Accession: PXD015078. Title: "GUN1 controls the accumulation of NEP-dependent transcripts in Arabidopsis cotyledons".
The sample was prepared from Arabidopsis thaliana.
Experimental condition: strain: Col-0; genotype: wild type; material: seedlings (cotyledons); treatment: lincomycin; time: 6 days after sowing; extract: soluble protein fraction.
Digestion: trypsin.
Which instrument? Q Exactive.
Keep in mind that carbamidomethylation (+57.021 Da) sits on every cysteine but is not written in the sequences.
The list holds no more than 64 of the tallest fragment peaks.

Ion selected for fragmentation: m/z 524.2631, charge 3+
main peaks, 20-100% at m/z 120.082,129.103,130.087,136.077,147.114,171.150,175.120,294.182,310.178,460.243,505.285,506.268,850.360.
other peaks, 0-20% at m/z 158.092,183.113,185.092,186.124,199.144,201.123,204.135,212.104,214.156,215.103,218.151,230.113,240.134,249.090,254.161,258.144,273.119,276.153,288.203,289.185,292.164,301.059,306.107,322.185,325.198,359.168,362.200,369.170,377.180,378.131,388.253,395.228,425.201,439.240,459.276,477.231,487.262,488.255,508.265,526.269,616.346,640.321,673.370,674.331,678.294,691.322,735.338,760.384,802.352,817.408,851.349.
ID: RPANSNNGSGNNVAAK (confident)
Mods: none; Calculated mass: 1569.7608 Da; Precursor mass error: +4.3 ppm; Share of listed intensity explained: 29%; Backbone bonds with an ion: 13 of 15; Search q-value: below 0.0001; Neutral mass: 1569.767 Da; Order taken from the database: R1-P2
Matched peaks: 147.114: y1+, 218.151: y2+, 289.185: y3+, 388.253: y4+, 616.346: y6+, 673.370: y7+, 760.384: y8+, 817.408: y9+, 254.161: b2+, 325.198: b3+, 439.240: b4+, 526.269: b5+, 640.321: b6+, 129.103: y1-H2O+, 130.087: y1-NH3+, 201.123: y2-NH3+, 508.265: b5-H2O+, 369.170: b7-NH3++, 273.119: int. ANS